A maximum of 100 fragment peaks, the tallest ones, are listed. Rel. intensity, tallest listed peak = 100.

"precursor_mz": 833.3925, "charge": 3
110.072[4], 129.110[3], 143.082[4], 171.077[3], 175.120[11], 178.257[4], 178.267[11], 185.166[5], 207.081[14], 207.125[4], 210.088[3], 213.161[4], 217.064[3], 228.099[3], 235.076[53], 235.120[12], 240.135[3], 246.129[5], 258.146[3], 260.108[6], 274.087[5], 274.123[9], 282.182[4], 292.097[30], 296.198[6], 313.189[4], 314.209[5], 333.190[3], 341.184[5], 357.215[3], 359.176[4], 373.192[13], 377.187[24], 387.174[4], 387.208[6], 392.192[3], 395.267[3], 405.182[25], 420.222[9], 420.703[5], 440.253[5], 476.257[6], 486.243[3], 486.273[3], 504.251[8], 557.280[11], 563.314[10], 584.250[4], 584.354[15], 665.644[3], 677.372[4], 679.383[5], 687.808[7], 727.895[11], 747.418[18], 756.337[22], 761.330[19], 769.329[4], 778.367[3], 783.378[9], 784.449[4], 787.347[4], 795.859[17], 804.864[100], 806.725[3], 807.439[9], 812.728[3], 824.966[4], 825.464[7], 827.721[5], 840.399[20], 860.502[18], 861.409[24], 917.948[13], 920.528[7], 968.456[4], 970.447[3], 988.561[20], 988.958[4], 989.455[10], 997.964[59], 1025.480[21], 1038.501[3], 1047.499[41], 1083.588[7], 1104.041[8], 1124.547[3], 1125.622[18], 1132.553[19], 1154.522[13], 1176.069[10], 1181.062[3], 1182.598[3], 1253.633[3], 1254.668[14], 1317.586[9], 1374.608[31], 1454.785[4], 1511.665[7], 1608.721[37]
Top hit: M(ox)SGLVC(cam)LLPHGYEGQGPEHSSAR, probability 0.99
Mods: oxidation on M1 and carbamidomethylation on C6
Formula: C105H164N32O35S2
Theoretical neutral mass: 2497.1478 Da
Precursor error: +3.1 ppm
Share of listed intensity explained: 74%
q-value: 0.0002
Protein match: 2-oxoglutarate dehydrogenase E1 component (sucA, Q2K3F2)
Measured neutral mass: 2497.156 Da
Order not fixed by the main ion series: P17-E18, S21-A22
Marked peaks: 110.07: immonium H; 171.08: b2-CH4SO; 175.12: y1; 185.17: internal-LV-CO; 207.08: a2; 207.13: internal-PH-CO; 213.16: internal-LV; 217.06: b2-H2O; 228.10: b3-CH4SO; 235.08: b2; 235.12: internal-PH; 240.14: internal-SGL-H2O; 246.13: internal-C(cam)L-CO; 258.15: internal-SGL; 260.11: internal-VC(cam); 274.09: b3-H2O; 274.12: internal-C(cam)L; 292.10: b3; 333.19: y3; 341.18: b4-CH4SO; 357.22: internal-SGLV; 373.19: internal-LVC(cam); 377.19: a4; 387.17: b4-H2O; 387.21: internal-C(cam)LL; 392.19: y7 2+; 405.18: b4; 420.22: y4; 420.70: y8 2+; 440.25: b5-CH4SO; 476.26: a5; 486.24: b5-H2O; 486.27: internal-LVC(cam)L; 504.25: b5; 557.28: y5; 584.25: internal-PHGYE; 687.81: y13 2+; 756.34: y14 2+; 783.38: y7; 795.86: y15-H2O 2+; 804.86: y15 2+; 827.72: parent-NH3 3+; 840.40: y8; 861.41: y16 2+; 917.95: y17 2+; 968.46: y9; 988.96: y18-H2O 2+; 989.46: y18-NH3 2+; 997.96: y18 2+; 1025.48: y10; 1038.50: y19-H2O 2+; 1047.50: y19 2+; 1104.04: y20 2+; 1132.55: y21 2+; 1154.52: y11; 1176.07: y22 2+; 1317.59: y12; 1374.61: y13; 1511.67: y14; 1608.72: y15

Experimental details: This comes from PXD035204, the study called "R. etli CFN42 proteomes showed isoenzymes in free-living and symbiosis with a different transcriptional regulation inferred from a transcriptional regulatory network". The sample was sourced from Rhizobium etli CFN 42. The protease used was trypsin. Run on LTQ, fragmented with HCD.